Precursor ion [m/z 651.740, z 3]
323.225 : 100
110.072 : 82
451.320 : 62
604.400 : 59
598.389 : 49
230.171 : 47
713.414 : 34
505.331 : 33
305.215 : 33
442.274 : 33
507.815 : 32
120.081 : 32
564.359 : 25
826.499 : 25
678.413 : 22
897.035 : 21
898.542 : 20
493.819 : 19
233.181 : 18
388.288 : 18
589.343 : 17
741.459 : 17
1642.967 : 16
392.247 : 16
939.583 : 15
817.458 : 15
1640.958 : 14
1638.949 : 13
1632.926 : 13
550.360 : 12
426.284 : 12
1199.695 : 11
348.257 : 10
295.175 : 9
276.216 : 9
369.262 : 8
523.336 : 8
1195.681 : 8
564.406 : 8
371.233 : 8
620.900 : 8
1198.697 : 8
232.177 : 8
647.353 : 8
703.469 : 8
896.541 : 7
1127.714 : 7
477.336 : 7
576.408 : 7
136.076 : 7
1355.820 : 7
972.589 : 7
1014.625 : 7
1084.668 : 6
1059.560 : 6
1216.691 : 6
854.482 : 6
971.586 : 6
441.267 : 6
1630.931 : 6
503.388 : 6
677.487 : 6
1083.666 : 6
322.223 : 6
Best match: [TMTpro]-K[TMTpro]NYLIDFK[TMTpro], probability 99%
Elemental formula: C74[13C]21H152N14[15N]6O22
Share of listed intensity explained: 34%
Bond coverage: 7 of 7
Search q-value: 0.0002
Source protein: Testis-expressed protein 10 (TEX10, Q9NXF1)
Protein's organism: Homo sapiens
Stretches of unproven order: none
Peak annotations:
451.320  y1
598.389  y2
713.414  y3
826.499  y4
939.583  y5
1216.691  y7
369.262  b1 2+
426.284  b2 2+
1014.625  b3
507.815  b3 2+
1127.714  b4
564.359  b4 2+
620.900  b5 2+
1355.820  b6
678.413  b6 2+
120.081  immonium F
136.076  immonium Y
305.215  cleaved tag

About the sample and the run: Host proteins cross-linked to influenza A haemagglutinin were knocked down by siRNA in A549 cells, and the effect on the host proteome and on haemagglutinin glycosylation after infection was measured. Full proteome and glycopeptide-enriched samples were TMT-labelled, pooled and pre-fractionated before LC-MS/MS; these runs are full-proteome fractions of one TMT set. Recorded for this sample: organism: Homo sapiens; influenza A virus; strain: A549; material: cells; fraction: F13. The peptides come from proteins digested with trypsin. Fragmentation method: HCD.